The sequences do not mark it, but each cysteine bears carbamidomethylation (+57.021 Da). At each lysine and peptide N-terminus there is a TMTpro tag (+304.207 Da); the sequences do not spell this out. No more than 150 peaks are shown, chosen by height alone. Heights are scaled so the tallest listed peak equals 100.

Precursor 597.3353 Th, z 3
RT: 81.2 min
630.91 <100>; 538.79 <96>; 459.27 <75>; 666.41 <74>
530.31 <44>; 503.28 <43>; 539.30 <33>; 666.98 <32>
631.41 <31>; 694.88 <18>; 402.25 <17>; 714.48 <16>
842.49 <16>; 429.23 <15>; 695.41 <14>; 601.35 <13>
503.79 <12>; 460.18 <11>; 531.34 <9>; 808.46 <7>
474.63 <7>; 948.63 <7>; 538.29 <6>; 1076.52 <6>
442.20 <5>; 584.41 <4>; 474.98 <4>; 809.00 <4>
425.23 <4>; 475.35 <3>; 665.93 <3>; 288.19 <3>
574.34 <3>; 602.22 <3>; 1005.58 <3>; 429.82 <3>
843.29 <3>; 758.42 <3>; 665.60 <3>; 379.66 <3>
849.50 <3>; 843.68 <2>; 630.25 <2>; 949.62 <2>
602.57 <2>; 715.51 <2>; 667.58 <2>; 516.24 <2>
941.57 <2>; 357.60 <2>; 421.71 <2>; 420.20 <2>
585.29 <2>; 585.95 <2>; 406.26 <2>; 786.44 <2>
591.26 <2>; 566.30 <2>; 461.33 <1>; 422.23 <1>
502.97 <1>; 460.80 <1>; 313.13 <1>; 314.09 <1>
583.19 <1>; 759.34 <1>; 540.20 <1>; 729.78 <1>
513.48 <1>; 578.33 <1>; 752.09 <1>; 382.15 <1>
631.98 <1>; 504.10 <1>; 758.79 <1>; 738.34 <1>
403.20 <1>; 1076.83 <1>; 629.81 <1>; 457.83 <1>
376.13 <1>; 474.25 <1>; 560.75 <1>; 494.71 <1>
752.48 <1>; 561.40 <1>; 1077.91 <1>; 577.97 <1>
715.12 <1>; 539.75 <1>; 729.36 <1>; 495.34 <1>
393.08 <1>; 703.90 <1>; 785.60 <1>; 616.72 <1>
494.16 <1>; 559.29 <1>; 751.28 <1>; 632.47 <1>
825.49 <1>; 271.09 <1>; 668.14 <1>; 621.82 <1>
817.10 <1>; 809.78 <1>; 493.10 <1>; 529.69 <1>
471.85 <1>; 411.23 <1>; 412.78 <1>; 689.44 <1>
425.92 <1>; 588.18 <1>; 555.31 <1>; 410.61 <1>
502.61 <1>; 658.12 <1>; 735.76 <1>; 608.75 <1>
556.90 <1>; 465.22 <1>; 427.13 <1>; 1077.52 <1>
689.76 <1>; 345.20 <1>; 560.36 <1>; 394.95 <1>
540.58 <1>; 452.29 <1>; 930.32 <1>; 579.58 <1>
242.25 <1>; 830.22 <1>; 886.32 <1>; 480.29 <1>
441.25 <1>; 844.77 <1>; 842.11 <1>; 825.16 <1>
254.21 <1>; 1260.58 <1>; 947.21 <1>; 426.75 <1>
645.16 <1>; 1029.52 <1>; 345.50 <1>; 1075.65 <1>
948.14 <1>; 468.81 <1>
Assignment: AVVDCVGALAAGNLR
Conf.: 99%
Elemental formula: C70[13C]7H133N21[15N]2O23S
Calculated monoisotopic mass: 1788.9841 Da
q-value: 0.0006
From protein: Uncharacterized protein (KY5_6404c, A0A291QIL1)
Protein's organism: Streptomyces formicae
Order taken from the database: A1-V2, D4-C5
What each peak is:
630.91	b10^2+
538.79	b8^2+
459.27	y4
666.41	b11^2+
530.31	y5
503.28	b7^2+
694.88	b12^2+
402.25	y3
714.48	y7
842.49	y9
601.35	y6
460.18	y4 13C
531.34	y5 13C
808.46	b14^2+
948.63	b6
1076.52	b8
442.20	y4-17
584.41	y6-17
475.35	b2
288.19	y2
574.34	b3
602.22	y6 13C
1005.58	b7
843.29	y9 13C
849.50	b5
949.62	b6 13C
585.29	y6-17 13C
403.20	y3 13C

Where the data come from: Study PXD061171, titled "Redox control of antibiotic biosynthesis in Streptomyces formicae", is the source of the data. The biological material was derived from Streptomyces formicae. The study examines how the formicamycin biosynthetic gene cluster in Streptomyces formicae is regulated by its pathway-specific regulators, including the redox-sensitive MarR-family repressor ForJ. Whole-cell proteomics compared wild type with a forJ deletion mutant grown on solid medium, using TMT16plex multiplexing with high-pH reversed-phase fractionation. Recorded for this sample: material: whole-cell biomass; medium: SFM agar; time: 5 days growth. Peptides were produced with trypsin as the protease. Mass spectrometer: Orbitrap Eclipse. Fragmentation method: CID. The fragment scans are low resolution (about ±0.5 m/z).